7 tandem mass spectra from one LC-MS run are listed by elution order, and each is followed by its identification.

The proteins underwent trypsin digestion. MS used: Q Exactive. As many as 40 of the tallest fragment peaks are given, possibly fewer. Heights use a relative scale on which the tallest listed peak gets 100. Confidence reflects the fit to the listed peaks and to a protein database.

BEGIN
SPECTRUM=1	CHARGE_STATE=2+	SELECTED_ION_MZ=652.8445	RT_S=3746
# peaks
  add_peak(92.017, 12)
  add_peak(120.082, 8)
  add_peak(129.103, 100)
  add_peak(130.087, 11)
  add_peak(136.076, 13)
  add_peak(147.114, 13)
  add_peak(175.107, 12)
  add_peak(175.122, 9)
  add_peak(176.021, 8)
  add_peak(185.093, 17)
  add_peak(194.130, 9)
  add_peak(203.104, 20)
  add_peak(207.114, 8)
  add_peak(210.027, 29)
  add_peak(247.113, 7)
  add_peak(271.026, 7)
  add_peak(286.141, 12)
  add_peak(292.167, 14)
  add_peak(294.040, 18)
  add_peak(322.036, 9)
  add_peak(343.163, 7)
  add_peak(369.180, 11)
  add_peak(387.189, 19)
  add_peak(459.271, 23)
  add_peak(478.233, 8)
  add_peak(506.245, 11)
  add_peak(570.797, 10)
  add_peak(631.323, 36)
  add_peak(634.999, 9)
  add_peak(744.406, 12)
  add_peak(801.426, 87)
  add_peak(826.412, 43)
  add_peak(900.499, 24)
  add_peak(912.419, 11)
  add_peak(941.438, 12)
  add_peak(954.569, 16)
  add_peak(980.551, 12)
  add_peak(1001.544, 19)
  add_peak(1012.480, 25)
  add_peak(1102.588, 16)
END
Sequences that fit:
* TTTTVGLGDGLNR (99%)
PTMs: none
Fragment assignments: 175.11: a_2 | 175.12: y_1 | 185.09: b_2-H2O | 203.10: b_2 | 286.14: b_3-H2O | 343.16: int. GLGD | 387.19: b_4-H2O | 459.27: y_4 | 631.32: y_6 | 744.41: y_7 | 801.43: y_8 | 900.50: y_9 | 1001.54: y_10 | 1102.59: y_11

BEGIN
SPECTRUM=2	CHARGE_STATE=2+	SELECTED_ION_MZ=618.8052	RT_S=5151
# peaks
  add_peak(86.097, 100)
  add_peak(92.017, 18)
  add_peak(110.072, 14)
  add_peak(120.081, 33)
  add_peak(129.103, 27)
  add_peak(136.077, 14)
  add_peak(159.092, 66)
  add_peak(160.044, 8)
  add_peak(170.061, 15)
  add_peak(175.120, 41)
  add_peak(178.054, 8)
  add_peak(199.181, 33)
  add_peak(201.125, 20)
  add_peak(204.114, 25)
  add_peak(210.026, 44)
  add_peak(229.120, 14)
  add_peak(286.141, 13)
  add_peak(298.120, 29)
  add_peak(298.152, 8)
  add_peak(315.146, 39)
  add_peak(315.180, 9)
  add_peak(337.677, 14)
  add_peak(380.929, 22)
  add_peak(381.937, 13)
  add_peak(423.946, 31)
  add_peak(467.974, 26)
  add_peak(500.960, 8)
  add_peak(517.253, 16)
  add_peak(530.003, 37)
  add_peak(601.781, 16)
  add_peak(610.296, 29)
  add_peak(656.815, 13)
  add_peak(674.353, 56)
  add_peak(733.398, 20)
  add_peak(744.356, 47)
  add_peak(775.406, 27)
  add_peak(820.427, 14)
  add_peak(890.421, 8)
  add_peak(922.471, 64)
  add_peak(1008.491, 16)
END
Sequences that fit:
* WQFTPHQHR (99%)
PTMs: none
Fragment assignments: 110.07: imm(H) | 120.08: imm(F) | 159.09: imm(W) | 175.12: y_1 | 298.12: b_2-NH3 | 315.15: b_2 | 337.68: y_5^2+ | 517.25: y_8-NH3^2+ | 610.30: p-NH3^2+ | 674.35: y_5 | 775.41: y_6 | 922.47: y_7

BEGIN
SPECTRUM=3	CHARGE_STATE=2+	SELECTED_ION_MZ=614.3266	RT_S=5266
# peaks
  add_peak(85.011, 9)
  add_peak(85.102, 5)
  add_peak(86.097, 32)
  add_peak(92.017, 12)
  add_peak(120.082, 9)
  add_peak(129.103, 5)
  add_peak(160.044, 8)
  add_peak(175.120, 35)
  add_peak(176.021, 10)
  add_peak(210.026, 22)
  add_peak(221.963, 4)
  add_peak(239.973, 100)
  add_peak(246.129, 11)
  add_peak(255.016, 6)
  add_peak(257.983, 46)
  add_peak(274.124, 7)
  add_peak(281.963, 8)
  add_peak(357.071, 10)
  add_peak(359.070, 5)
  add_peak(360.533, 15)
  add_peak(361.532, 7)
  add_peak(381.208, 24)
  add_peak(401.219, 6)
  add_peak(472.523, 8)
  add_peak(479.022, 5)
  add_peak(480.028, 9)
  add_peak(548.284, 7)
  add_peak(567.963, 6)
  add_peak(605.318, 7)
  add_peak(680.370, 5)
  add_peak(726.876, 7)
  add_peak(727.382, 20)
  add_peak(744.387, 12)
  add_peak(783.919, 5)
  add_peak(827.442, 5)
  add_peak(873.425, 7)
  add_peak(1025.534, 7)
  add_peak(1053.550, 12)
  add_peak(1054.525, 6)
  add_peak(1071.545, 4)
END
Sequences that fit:
* [Gln->pyro-Glu]-QLLEGRFPER (85%)
PTMs: cyclisation to pyroglutamate on the N-terminus
Fragment assignments: 86.10: imm(L/I) | 120.08: imm(F) | 175.12: y_1 | 381.21: y_6^2+ | 401.22: y_3 | 548.28: y_4 | 605.32: p-H2O^2+ | 680.37: b_6 | 744.39: y_6-NH3 | 827.44: b_7 | 873.43: y_7-NH3 | 1053.55: b_9

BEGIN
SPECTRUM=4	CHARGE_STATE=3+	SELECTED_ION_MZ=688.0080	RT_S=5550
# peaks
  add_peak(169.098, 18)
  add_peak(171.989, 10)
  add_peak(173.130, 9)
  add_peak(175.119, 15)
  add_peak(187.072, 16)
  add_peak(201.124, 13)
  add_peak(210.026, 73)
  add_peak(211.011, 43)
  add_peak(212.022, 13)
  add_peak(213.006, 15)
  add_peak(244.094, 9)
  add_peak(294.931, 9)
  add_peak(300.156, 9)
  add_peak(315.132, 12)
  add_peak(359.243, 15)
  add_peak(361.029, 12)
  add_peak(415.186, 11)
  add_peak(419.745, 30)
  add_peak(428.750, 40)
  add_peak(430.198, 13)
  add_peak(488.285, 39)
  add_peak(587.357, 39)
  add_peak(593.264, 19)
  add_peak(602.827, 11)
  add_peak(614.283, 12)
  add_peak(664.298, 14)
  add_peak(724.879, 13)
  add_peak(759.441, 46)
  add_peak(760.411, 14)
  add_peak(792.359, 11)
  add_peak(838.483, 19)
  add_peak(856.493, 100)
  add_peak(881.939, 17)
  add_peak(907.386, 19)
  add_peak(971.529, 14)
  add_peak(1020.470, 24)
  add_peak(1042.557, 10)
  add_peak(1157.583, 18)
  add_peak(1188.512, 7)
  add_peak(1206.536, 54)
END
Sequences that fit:
* ADIDQAYKDADPATVEALR (99%)
PTMs: none
Fragment assignments: 169.10: int. PA | 173.13: int. TV-CO | 175.12: y_1 | 187.07: b_2 | 201.12: int. TV | 244.09: int. DQ | 300.16: b_3 | 315.13: int. DQA | 359.24: y_3 | 415.19: b_4 | 419.75: y_8-H2O^2+ | 428.75: y_8^2+ | 430.20: int. KDAD | 488.29: y_4 | 587.36: y_5 | 614.28: b_6 | 724.88: y_13^2+ | 759.44: y_7 | 838.48: y_8-H2O | 856.49: y_8 | 881.94: y_16^2+ | 971.53: y_9 | 1020.47: b_9 | 1042.56: y_10 | 1157.58: y_11 | 1188.51: b_11-H2O | 1206.54: b_11

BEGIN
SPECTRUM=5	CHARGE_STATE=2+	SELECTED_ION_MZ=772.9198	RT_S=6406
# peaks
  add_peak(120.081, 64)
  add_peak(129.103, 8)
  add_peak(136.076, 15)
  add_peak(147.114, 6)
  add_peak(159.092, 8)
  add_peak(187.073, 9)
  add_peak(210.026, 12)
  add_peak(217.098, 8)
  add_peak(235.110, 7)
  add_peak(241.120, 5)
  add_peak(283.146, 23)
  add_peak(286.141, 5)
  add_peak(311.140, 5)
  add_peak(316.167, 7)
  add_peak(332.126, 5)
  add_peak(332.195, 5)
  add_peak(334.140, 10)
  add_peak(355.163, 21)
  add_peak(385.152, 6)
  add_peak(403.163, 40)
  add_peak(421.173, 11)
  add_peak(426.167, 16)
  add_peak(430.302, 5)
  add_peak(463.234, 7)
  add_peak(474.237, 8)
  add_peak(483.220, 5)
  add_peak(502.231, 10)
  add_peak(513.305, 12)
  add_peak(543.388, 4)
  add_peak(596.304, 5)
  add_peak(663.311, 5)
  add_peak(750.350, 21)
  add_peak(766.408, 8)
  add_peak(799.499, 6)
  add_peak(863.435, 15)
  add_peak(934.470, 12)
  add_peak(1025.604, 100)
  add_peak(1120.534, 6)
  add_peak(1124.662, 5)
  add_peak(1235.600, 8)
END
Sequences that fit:
* ADFSVPEQQLGLLK (99%)
PTMs: none
Fragment assignments: 120.08: imm(F) | 129.10: y_1-H2O | 147.11: y_1 | 187.07: b_2 | 217.10: int. FS-H2O | 235.11: int. FS | 334.14: b_3 | 355.16: int. PEQ | 403.16: b_4-H2O | 421.17: b_4 | 430.30: y_4 | 483.22: int. PEQQ | 502.23: b_5-H2O | 513.31: y_9^2+ | 543.39: y_5 | 596.30: int. PEQQL | 799.50: y_7 | 1025.60: y_9 | 1124.66: y_10
Apparently also in the isolation window: FYDWALSAEMQGK (2+, m/z 773.36): 311.14: b_2 | 332.20: y_3 | 426.17: b_3 | 463.23: y_4 | 663.31: y_6 | 750.35: y_7 | 863.44: y_8 | 934.47: y_9

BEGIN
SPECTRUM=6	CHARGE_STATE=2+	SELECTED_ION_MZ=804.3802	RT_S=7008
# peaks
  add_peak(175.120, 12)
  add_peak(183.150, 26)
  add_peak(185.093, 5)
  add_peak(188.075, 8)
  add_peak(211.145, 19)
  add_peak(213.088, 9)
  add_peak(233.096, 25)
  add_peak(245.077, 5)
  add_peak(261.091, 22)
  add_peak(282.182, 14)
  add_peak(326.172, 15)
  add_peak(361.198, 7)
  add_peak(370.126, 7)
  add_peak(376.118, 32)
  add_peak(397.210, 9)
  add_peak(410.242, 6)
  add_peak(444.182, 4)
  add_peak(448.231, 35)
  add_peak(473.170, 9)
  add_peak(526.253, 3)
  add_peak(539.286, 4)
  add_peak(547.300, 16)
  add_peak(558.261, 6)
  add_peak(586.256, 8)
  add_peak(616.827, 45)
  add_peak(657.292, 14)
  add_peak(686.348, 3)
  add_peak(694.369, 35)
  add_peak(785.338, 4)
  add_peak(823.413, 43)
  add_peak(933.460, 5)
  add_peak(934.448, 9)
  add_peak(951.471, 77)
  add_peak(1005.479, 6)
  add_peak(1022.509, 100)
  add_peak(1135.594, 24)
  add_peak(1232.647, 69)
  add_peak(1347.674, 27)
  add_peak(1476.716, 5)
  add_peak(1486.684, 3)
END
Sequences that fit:
* MEDPLAQEFVSWR (99%)
PTMs: none
Fragment assignments: 175.12: y_1 | 183.15: int. PL-CO | 185.09: int. DP-CO | 211.15: int. PL | 213.09: int. DP | 233.10: a_2 | 245.08: int. ED | 261.09: b_2 | 282.18: int. PLA | 326.17: int. DPL | 361.20: y_2 | 376.12: b_3 | 397.21: int. DPLA | 410.24: int. PLAQ | 448.23: y_3 | 473.17: b_4 | 539.29: int. PLAQE | 547.30: y_4 | 558.26: a_5 | 586.26: b_5 | 616.83: y_10^2+ | 657.29: b_6 | 686.35: int. PLAQEF | 694.37: y_5 | 823.41: y_6 | 933.46: y_7-H2O | 934.45: y_7-NH3 | 951.47: y_7 | 1005.48: y_8-NH3 | 1022.51: y_8 | 1135.59: y_9 | 1232.65: y_10 | 1347.67: y_11 | 1476.72: y_12

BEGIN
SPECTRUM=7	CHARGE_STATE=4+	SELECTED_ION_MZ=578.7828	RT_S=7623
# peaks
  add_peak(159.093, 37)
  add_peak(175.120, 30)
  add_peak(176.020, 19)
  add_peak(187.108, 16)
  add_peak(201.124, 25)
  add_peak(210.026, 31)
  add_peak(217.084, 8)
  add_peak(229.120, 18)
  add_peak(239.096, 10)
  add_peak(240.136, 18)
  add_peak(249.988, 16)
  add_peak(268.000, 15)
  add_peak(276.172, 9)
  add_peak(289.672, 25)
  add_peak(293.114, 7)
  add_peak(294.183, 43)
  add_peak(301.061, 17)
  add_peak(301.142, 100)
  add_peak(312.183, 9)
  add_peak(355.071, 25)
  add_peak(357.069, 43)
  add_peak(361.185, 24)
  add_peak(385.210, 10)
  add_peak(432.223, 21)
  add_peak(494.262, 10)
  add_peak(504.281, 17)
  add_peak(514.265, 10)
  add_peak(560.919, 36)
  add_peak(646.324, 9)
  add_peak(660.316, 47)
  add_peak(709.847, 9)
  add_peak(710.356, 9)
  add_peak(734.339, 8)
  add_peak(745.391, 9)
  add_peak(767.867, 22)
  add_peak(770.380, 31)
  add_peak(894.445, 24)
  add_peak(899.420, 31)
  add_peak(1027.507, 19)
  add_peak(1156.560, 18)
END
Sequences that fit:
* FKDIFQDVYEKEFEAEFK (99%)
PTMs: none
Fragment assignments: 276.17: b_2 | 294.18: y_2 | 494.26: y_4 | 504.28: b_4 | 514.27: y_8^2+ | 660.32: y_10^2+ | 709.85: y_11^2+ | 770.38: y_6 | 894.45: b_7 | 899.42: y_7 | 1027.51: y_8 | 1156.56: b_9